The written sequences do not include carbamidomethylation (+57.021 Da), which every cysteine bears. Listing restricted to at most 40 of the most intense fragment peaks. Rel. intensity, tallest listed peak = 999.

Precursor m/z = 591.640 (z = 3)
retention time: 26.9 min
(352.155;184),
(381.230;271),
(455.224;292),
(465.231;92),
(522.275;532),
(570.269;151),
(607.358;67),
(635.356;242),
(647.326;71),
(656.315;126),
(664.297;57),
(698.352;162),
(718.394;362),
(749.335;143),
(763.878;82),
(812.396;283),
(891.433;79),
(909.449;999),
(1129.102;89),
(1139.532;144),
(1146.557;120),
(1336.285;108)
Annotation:
381.230: y3+ +PHK
698.352: y6+ +STE
812.396: y7+ +N
909.449: y8+ +P
455.224: y8++
522.275: b5+
635.356: b6+ +L
891.433: y8-H2O+
718.394: b7-H2O+
607.358: a6+
Match: [Acetyl]-AHTLGLTQPNSTEPHK [very likely, 90%]
Modifications: acetylation on the N-terminus
Formula: C76H121N23O26
Share of listed intensity explained: 71%
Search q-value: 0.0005
Residues the ladder does not order: A1-G5, T7-Q8, S11-E13, P14-K16

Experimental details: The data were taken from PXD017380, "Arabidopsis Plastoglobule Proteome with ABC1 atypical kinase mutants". Organism(s): Arabidopsis thaliana. The study asks how loss of ABC1 atypical kinases changes the protein composition of chloroplast plastoglobules and thylakoids in Arabidopsis. Wild type and null mutants abc1k1, abc1k3 and abc1k6 were grown on soil, and plastoglobule and thylakoid proteins were separated on two gels (biological replicates). Each lane was cut into gel slices and analysed by label-free LC-MS/MS. Sample conditions: strain: Col-0; time: 2.5 weeks growth; medium: soil, 16 hour photoperiod. The peptides come from proteins digested with trypsin. Instrument for these spectra: Q Exactive.